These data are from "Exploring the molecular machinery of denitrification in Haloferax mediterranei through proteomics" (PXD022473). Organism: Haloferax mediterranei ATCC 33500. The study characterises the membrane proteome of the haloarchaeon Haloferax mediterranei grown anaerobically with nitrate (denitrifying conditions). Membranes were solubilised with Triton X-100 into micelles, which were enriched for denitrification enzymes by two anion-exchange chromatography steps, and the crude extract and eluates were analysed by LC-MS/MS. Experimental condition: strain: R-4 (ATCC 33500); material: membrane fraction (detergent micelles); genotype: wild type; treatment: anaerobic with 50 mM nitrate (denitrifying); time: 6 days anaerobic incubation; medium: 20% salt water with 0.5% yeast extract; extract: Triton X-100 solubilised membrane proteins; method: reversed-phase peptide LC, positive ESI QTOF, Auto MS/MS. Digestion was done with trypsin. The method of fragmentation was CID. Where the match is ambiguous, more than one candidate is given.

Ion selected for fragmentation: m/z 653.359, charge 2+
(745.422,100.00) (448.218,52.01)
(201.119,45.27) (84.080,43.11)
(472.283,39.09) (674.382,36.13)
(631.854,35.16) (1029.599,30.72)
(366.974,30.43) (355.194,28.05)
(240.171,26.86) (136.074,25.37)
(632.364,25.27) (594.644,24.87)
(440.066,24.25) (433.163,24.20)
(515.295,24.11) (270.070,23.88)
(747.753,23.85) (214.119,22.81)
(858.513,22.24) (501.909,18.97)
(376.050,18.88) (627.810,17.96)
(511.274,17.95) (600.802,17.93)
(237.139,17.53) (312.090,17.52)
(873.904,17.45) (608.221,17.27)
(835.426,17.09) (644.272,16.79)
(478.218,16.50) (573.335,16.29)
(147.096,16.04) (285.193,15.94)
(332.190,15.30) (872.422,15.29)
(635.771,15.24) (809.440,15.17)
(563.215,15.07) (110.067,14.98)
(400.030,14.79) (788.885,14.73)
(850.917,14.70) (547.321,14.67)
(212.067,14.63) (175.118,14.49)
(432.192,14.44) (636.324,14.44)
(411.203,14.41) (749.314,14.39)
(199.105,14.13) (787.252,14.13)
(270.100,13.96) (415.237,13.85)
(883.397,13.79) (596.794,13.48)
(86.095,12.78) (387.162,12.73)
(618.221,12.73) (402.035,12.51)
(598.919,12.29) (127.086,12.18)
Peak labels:
745.422: y7+
448.218: b3+
472.283: y4+
674.382: y6+
1029.599: y9+
858.513: y8+
573.335: y5+
175.118: y1+
86.095: imm(L/I)
Likeliest peptide: FEK[+43.0058]LATTPLSR
Match confidence: 90%
PTMs: carbamylation on K3; Chemical formula: C58H96N16O18; Monoisotopic mass: 1304.7089 Da; Backbone bonds with an ion: 7 of 10; Order not fixed by the main ion series: F1-E2, P8-S10